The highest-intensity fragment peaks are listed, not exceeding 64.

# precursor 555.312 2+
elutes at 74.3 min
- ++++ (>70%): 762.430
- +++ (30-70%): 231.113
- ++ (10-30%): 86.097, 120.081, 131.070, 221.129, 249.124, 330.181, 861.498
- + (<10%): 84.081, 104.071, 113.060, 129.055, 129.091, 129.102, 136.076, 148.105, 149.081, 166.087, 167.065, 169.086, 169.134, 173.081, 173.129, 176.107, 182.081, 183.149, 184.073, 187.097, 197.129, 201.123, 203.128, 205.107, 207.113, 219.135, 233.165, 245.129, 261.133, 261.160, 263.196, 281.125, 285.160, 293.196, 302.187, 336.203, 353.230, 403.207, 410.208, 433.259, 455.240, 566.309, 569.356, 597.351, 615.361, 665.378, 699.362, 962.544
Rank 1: FTVPVRPFF (99%)
Monoisotopic mass: 1108.6070 Da | Measured neutral mass: 1108.609 Da | Stretches of unproven order: P7-F8
Explained peaks: immonium F 120.081, y1 166.087, VP-28 internal 169.134, TV-28 internal 173.129, VP internal 197.129, TV internal 201.123, a2 221.129, b2-18 231.113, PF internal 245.129, b2 249.124, b3-18 330.181, PVR internal 353.230, y3 410.208, y4 566.309, PVRPF internal 597.351, y5 665.378, y6 762.430, y7 861.498, y8 962.544

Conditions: Species listed for the study: Homo sapiens and Human immunodeficiency virus 1. HLA class I-peptide complexes immunoprecipitated with W6/32 from infected cells, acid-eluted, RP-HPLC pre-fractionated into odd/even pools; nanoLC C18 60 min gradient, Q Exactive HF-X DDA, HCD. Conditions of this sample: strain: CD4.221-C*12:02; material: B lymphoblastoid cells; treatment: HIV-1 NL4-3 PolV472A infection; genotype: virus Pol V472A mutant; time: 3 days post infection; extract: HLA class I peptides (W6/32 immunoprecipitation); fraction: even fraction pool. Protease digestion: not performed.